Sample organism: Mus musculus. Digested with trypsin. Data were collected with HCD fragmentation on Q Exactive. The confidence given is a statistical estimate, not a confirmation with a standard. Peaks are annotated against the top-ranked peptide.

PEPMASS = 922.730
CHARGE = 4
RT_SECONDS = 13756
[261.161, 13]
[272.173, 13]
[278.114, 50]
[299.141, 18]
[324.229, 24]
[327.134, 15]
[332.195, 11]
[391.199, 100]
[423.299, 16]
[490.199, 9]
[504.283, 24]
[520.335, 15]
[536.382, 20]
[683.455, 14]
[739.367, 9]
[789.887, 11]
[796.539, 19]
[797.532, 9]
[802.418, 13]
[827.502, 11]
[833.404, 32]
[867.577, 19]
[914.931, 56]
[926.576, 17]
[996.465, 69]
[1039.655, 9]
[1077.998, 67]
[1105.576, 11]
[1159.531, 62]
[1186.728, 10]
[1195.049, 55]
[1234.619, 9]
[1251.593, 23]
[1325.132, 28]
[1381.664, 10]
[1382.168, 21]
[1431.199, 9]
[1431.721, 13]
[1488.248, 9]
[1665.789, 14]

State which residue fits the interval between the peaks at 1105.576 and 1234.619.
The distance between the peaks is 129.043, which fits the residue mass of glutamate (E), 129.043.

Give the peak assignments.
- 332.195: y3+ +QGK
- 802.418: y7+
- 1105.576: y9+ +FR
- 1234.619: y10+ +E
- 739.367: y12++ +NE
- 789.887: y13++ +T
- 1665.789: y14+ +S
- 833.404: y14++
- 914.931: y15++ +Y
- 996.465: y16++ +Y
- 1077.998: y17++ +Y
- 1159.531: y18++ +Y
- 1195.049: y19++ +A
- 1251.593: y20++ +L
- 1325.132: y21++ +F
- 1381.664: y22++ +L
- 1431.199: y23++ +V
- 278.114: b2+ +NY
- 391.199: b3+ +L
- 504.283: b4+ +L
- 827.502: b7+ +PIL
- 926.576: b8+ +V
- 1039.655: b9+ +L
- 1186.728: b10+ +F
- 261.161: int. LF
- 299.141: int. YY-CO
- 324.229: int. LLP
- 327.134: int. YY
- 423.299: int. PILV
- 490.199: int. YYY
- 536.382: int. PILVL
- 683.455: int. PILVLF
- 1382.168: y22++ iso1

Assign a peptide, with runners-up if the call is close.
NYLLPILVLFLAYYYYSTNEEFRPEMLQGK
Conf.: confident